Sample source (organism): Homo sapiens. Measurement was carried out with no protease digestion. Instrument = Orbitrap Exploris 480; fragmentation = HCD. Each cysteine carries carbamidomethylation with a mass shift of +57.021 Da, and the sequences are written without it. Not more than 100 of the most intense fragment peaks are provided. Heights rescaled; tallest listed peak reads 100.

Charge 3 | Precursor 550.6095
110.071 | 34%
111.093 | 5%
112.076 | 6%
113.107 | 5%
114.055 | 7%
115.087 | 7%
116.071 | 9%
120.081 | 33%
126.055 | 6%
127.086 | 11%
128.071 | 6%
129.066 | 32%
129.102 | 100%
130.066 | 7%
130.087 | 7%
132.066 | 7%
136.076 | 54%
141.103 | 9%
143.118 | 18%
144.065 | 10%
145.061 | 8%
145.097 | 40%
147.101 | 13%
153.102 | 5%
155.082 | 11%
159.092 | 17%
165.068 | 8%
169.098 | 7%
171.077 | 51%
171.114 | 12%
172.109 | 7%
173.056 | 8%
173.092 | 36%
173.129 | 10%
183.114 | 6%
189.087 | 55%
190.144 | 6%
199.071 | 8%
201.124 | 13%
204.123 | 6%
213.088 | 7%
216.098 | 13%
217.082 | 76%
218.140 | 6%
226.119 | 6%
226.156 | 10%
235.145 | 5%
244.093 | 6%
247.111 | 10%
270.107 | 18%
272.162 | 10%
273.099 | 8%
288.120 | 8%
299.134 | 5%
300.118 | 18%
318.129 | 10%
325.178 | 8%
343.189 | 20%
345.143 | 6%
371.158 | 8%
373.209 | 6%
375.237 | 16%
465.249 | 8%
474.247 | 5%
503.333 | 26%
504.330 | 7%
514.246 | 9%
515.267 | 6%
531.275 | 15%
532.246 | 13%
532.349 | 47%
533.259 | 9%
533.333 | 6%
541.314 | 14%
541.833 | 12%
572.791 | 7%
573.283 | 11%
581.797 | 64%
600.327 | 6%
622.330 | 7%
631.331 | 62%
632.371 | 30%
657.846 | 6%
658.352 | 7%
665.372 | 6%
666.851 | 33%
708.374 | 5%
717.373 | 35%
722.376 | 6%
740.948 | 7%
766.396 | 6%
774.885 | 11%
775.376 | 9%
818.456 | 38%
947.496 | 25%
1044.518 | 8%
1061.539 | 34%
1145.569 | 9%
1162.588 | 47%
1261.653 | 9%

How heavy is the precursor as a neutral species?
From (m/z − 1.00728) × 3 we get 1648.807 Da.

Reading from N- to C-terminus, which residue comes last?
The residue is serine (S).

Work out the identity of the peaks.
| m/z | ion |
|---|---|
| 143.118 | int. AV-CO |
| 145.097 | int. TA-CO |
| 155.082 | int. TA-H2O |
| 159.092 | immonium W |
| 171.114 | int. AV |
| 173.092 | int. TA |
| 189.087 | a2 |
| 199.071 | b2-H2O |
| 201.124 | y2-H2O |
| 216.098 | int. TN |
| 217.082 | b2 |
| 244.093 | int. NE |
| 270.107 | int. DTA-H2O |
| 272.162 | int. TAV |
| 288.120 | int. DTA |
| 300.118 | b3-H2O |
| 318.129 | b3 |
| 345.143 | int. TNE |
| 371.158 | b4-H2O |
| 373.209 | int. TAVT |
| 375.237 | y3 |
| 465.249 | y7-H2O++ |
| 474.247 | y7++ |
| 503.333 | y4 |
| 531.275 | y8++ |
| 572.791 | y9-H2O++ |
| 573.283 | y9-NH3++ |
| 581.797 | y9++ |
| 600.327 | int. WEKR |
| 622.330 | y10-H2O++ |
| 631.331 | y10++ |
| 632.371 | y5 |
| 657.846 | y11-H2O++ |
| 658.352 | y11-H2O++ isotope |
| 666.851 | y11++ |
| 708.374 | y12-H2O++ |
| 717.373 | y12++ |
| 774.885 | y13++ |
| 818.456 | y6 |
| 947.496 | y7 |
| 1044.518 | y8-NH3 |
| 1061.539 | y8 |
| 1145.569 | y9-NH3 |
| 1162.588 | y9 |
| 1261.653 | y10 |

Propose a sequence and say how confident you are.
1. TDTAVTNEWEKRLS	99%

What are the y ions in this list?
y3, y4, y5, y6, y7, y8, y9, y10, y11, y12 and y13.

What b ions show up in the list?
b2 and b3.